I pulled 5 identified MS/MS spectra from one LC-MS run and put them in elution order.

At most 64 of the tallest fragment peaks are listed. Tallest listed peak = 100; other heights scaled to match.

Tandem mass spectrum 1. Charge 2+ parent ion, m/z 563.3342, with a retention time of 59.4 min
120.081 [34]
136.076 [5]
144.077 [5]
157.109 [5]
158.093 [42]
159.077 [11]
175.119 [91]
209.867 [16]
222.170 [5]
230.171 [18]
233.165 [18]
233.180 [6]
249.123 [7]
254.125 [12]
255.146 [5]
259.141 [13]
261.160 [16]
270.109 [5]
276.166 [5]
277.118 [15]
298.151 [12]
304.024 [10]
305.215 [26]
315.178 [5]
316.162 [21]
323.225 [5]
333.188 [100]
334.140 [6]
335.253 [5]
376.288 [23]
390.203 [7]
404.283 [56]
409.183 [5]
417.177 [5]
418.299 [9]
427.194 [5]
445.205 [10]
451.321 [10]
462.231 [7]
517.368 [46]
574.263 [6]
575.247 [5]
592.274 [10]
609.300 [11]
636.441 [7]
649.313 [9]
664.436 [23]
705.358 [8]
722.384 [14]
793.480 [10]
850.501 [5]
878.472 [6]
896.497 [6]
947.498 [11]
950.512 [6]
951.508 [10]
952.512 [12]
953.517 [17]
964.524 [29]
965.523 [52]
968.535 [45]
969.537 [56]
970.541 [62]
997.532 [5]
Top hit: [TMTpro]-VLFEGTR (prob. 0.99)
Precursor mass error: +2.1 ppm
Identified fragments:
120.081 [34] [imm(F)]
136.076 [5] [?]
144.077 [5] [?]
157.109 [5] [y1-H2O]
158.093 [42] [y1-NH3]
159.077 [11] [GT internal]
175.119 [91] [y1]
209.867 [16] [?]
222.170 [5] [?]
230.171 [18] [?]
233.165 [18] [LF-CO internal]
233.180 [6] [?]
249.123 [7] [FE-CO internal]
254.125 [12] [?]
255.146 [5] [?]
259.141 [13] [y2-NH3]
261.160 [16] [LF internal]
270.109 [5] [?]
276.166 [5] [y2]
277.118 [15] [FE internal]
298.151 [12] [?]
304.024 [10] [?]
305.215 [26] [cleaved tag]
315.178 [5] [y3-H2O]
316.162 [21] [y3-NH3]
323.225 [5] [?]
333.188 [100] [y3]
334.140 [6] [FEG internal]
335.253 [5] [?]
376.288 [23] [a1]
390.203 [7] [LFE internal]
404.283 [56] [b1]
409.183 [5] [?]
417.177 [5] [?]
418.299 [9] [?]
427.194 [5] [?]
445.205 [10] [y4-NH3]
451.321 [10] [?]
462.231 [7] [y4]
517.368 [46] [b2]
574.263 [6] [?]
575.247 [5] [?]
592.274 [10] [y5-NH3]
609.300 [11] [y5]
636.441 [7] [a3]
649.313 [9] [?]
664.436 [23] [b3]
705.358 [8] [y6-NH3]
722.384 [14] [y6]
793.480 [10] [b4]
850.501 [5] [b5]
878.472 [6] [?]
896.497 [6] [?]
947.498 [11] [?]
950.512 [6] [?]
951.508 [10] [?]
952.512 [12] [?]
953.517 [17] [?]
964.524 [29] [?]
965.523 [52] [?]
968.535 [45] [?]
969.537 [56] [?]
970.541 [62] [?]
997.532 [5] [?]

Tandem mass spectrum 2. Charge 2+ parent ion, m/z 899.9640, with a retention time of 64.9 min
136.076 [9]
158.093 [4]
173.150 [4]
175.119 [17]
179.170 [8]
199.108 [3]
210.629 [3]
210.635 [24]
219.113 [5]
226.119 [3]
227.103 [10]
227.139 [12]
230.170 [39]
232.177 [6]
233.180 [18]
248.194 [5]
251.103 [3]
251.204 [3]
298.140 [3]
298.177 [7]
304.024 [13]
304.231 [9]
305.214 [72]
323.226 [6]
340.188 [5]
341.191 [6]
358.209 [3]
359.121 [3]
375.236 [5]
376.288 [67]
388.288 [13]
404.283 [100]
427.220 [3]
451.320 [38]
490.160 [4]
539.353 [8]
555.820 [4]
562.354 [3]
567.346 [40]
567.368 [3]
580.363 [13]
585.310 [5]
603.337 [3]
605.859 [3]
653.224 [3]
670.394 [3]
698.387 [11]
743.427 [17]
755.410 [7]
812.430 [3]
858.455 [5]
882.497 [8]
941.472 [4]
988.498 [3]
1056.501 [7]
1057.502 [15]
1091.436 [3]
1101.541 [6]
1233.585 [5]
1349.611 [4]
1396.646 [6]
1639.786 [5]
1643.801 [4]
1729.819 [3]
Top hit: [TMTpro]-VYMGGEDYEK[TMTpro] (prob. 0.99)
Precursor mass error: +1.7 ppm
Identified fragments:
136.076 [9] [imm(Y)]
158.093 [4] [?]
173.150 [4] [?]
175.119 [17] [?]
179.170 [8] [?]
199.108 [3] [?]
210.629 [3] [?]
210.635 [24] [?]
219.113 [5] [?]
226.119 [3] [?]
227.103 [10] [?]
227.139 [12] [?]
230.170 [39] [?]
232.177 [6] [?]
233.180 [18] [?]
248.194 [5] [?]
251.103 [3] [?]
251.204 [3] [?]
298.140 [3] [?]
298.177 [7] [?]
304.024 [13] [?]
304.231 [9] [?]
305.214 [72] [cleaved tag]
323.226 [6] [?]
340.188 [5] [?]
341.191 [6] [?]
358.209 [3] [?]
359.121 [3] [GGED internal]
375.236 [5] [?]
376.288 [67] [a1]
388.288 [13] [?]
404.283 [100] [b1]
427.220 [3] [?]
451.320 [38] [y1]
490.160 [4] [?]
539.353 [8] [a2]
555.820 [4] [?]
562.354 [3] [y2-H2O]
567.346 [40] [b2]
567.368 [3] [?]
580.363 [13] [y2]
585.310 [5] [?]
603.337 [3] [?]
605.859 [3] [?]
653.224 [3] [?]
670.394 [3] [a3]
698.387 [11] [b3]
743.427 [17] [y3]
755.410 [7] [b4]
812.430 [3] [b5]
858.455 [5] [y4]
882.497 [8] [?]
941.472 [4] [b6]
988.498 [3] [?]
1056.501 [7] [b7]
1057.502 [15] [?]
1091.436 [3] [?]
1101.541 [6] [y7]
1233.585 [5] [?]
1349.611 [4] [?]
1396.646 [6] [?]
1639.786 [5] [?]
1643.801 [4] [?]
1729.819 [3] [?]

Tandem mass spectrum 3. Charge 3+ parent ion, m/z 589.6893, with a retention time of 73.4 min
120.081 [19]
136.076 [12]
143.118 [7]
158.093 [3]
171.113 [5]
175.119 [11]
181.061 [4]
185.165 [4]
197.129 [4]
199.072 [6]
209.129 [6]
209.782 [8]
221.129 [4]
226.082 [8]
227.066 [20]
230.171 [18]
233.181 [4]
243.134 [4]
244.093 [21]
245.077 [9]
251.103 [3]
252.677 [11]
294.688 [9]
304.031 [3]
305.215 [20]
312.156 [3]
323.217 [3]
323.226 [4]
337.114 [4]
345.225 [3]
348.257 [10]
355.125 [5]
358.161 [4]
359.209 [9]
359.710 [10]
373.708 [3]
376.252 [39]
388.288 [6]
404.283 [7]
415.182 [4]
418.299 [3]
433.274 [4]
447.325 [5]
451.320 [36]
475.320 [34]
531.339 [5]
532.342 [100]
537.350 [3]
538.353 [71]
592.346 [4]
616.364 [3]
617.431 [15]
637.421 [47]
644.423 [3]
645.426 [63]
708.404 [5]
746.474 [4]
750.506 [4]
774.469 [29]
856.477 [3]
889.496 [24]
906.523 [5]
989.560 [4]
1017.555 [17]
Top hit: [TMTpro]-AVGLEDQIVSK[TMTpro] (prob. 0.99)
Precursor mass error: +1.5 ppm
Identified fragments:
120.081 [19] [?]
136.076 [12] [?]
143.118 [7] [GL-CO internal]
158.093 [3] [?]
171.113 [5] [GL internal]
175.119 [11] [?]
181.061 [4] [?]
185.165 [4] [?]
197.129 [4] [?]
199.072 [6] [?]
209.129 [6] [?]
209.782 [8] [?]
221.129 [4] [?]
226.082 [8] [?]
227.066 [20] [ED-H2O internal]
230.171 [18] [?]
233.181 [4] [?]
243.134 [4] [LE internal]
244.093 [21] [DQ internal]
245.077 [9] [ED internal]
251.103 [3] [?]
252.677 [11] [?]
294.688 [9] [?]
304.031 [3] [?]
305.215 [20] [cleaved tag]
312.156 [3] [?]
323.217 [3] [?]
323.226 [4] [?]
337.114 [4] [?]
345.225 [3] [?]
348.257 [10] [a1]
355.125 [5] [?]
358.161 [4] [LED internal]
359.209 [9] [?]
359.710 [10] [?]
373.708 [3] [?]
376.252 [39] [b1]
388.288 [6] [?]
404.283 [7] [?]
415.182 [4] [GLED internal]
418.299 [3] [?]
433.274 [4] [?]
447.325 [5] [a2]
451.320 [36] [y1]
475.320 [34] [b2]
531.339 [5] [?]
532.342 [100] [b3]
537.350 [3] [?]
538.353 [71] [y2]
592.346 [4] [?]
616.364 [3] [?]
617.431 [15] [a4]
637.421 [47] [y3]
644.423 [3] [?]
645.426 [63] [b4]
708.404 [5] [?]
746.474 [4] [a5]
750.506 [4] [y4]
774.469 [29] [b5]
856.477 [3] [?]
889.496 [24] [b6]
906.523 [5] [?]
989.560 [4] [a7]
1017.555 [17] [b7]

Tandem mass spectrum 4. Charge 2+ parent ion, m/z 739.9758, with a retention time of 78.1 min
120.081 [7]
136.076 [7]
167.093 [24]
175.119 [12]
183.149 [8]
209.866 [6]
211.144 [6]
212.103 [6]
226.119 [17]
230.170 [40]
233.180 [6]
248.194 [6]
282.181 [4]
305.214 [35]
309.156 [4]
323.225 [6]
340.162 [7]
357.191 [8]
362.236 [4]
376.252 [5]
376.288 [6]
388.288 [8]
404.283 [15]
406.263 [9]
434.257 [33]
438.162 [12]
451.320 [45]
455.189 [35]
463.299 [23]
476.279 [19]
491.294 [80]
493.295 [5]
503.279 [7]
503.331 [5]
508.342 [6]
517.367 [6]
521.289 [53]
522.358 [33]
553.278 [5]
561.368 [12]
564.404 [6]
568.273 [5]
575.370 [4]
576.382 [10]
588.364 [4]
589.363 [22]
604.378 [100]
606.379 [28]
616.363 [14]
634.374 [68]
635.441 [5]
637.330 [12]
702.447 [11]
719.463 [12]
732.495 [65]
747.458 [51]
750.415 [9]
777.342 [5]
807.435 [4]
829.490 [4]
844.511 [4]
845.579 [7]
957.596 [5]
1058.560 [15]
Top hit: [TMTpro]-ESLLPIAK[TMTpro] (prob. 0.99)
Precursor mass error: +0.4 ppm
Identified fragments:
120.081 [7] [?]
136.076 [7] [?]
167.093 [24] [?]
175.119 [12] [?]
183.149 [8] [?]
209.866 [6] [?]
211.144 [6] [?]
212.103 [6] [?]
226.119 [17] [?]
230.170 [40] [?]
233.180 [6] [?]
248.194 [6] [?]
282.181 [4] [PIA internal]
305.214 [35] [cleaved tag]
309.156 [4] [?]
323.225 [6] [?]
340.162 [7] [?]
357.191 [8] [?]
362.236 [4] [?]
376.252 [5] [?]
376.288 [6] [?]
388.288 [8] [?]
404.283 [15] [?]
406.263 [9] [a1]
434.257 [33] [b1]
438.162 [12] [?]
451.320 [45] [y1]
455.189 [35] [?]
463.299 [23] [?]
476.279 [19] [?]
491.294 [80] [?]
493.295 [5] [a2]
503.279 [7] [b2-H2O]
503.331 [5] [?]
508.342 [6] [?]
517.367 [6] [?]
521.289 [53] [b2]
522.358 [33] [y2]
553.278 [5] [?]
561.368 [12] [?]
564.404 [6] [?]
568.273 [5] [?]
575.370 [4] [?]
576.382 [10] [?]
588.364 [4] [?]
589.363 [22] [?]
604.378 [100] [?]
606.379 [28] [a3]
616.363 [14] [b3-H2O]
634.374 [68] [b3]
635.441 [5] [y3]
637.330 [12] [?]
702.447 [11] [?]
719.463 [12] [a4]
732.495 [65] [y4]
747.458 [51] [b4]
750.415 [9] [?]
777.342 [5] [?]
807.435 [4] [?]
829.490 [4] [?]
844.511 [4] [b5]
845.579 [7] [y5]
957.596 [5] [b6]
1058.560 [15] [?]

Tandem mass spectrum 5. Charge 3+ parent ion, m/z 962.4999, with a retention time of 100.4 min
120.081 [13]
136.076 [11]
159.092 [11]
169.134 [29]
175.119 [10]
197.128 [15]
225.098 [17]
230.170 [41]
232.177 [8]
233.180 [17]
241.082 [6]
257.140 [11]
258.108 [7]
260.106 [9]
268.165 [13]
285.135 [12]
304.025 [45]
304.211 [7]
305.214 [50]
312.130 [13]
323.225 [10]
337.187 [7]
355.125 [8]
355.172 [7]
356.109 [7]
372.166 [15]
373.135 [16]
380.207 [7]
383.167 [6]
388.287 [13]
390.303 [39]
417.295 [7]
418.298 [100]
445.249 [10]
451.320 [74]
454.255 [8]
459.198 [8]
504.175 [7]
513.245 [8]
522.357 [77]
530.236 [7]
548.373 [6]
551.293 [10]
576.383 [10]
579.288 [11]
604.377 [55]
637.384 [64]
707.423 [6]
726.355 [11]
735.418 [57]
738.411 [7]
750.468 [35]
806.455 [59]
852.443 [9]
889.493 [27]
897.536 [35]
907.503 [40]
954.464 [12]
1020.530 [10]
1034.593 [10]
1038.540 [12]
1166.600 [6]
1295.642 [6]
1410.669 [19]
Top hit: [TMTpro]-LWMATMQEDPVASSHFIDAK[TMTpro] (prob. 0.99)
Precursor mass error: +1.0 ppm
Identified fragments:
120.081 [13] [imm(F)]
136.076 [11] [?]
159.092 [11] [imm(W)]
169.134 [29] [PV-CO internal]
175.119 [10] [?]
197.128 [15] [PV internal]
225.098 [17] [SH internal]
230.170 [41] [?]
232.177 [8] [?]
233.180 [17] [?]
241.082 [6] [?]
257.140 [11] [HF-CO internal]
258.108 [7] [QE internal]
260.106 [9] [MQ internal]
268.165 [13] [PVA internal]
285.135 [12] [HF internal]
304.025 [45] [?]
304.211 [7] [?]
305.214 [50] [cleaved tag]
312.130 [13] [SSH internal]
323.225 [10] [?]
337.187 [7] [?]
355.125 [8] [QED-H2O internal]
355.172 [7] [?]
356.109 [7] [?]
372.166 [15] [SHF internal]
373.135 [16] [QED internal]
380.207 [7] [?]
383.167 [6] [ASSH internal]
388.287 [13] [?]
390.303 [39] [a1]
417.295 [7] [?]
418.298 [100] [b1]
445.249 [10] [?]
451.320 [74] [y1]
454.255 [8] [?]
459.198 [8] [SSHF internal]
504.175 [7] [MQED internal]
513.245 [8] [HFID internal]
522.357 [77] [y2]
530.236 [7] [?]
548.373 [6] [?]
551.293 [10] [?]
576.383 [10] [a2]
579.288 [11] [PVASSH internal]
604.377 [55] [b2]
637.384 [64] [y3]
707.423 [6] [a3]
726.355 [11] [?]
735.418 [57] [b3]
738.411 [7] [y11++]
750.468 [35] [y4]
806.455 [59] [b4]
852.443 [9] [?]
889.493 [27] [b5-H2O]
897.536 [35] [y5]
907.503 [40] [b5]
954.464 [12] [?]
1020.530 [10] [b6-H2O]
1034.593 [10] [y6]
1038.540 [12] [b6]
1166.600 [6] [b7]
1295.642 [6] [b8]
1410.669 [19] [b9]

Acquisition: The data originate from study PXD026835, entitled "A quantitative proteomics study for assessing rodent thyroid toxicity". The biological material was derived from Rattus norvegicus. Sample details: strain: Wistar (RjHan:WI), male; material: liver; fraction: 1. The peptides come from proteins digested with trypsin. Instrument used: Q Exactive HF. Fragmentation used: HCD.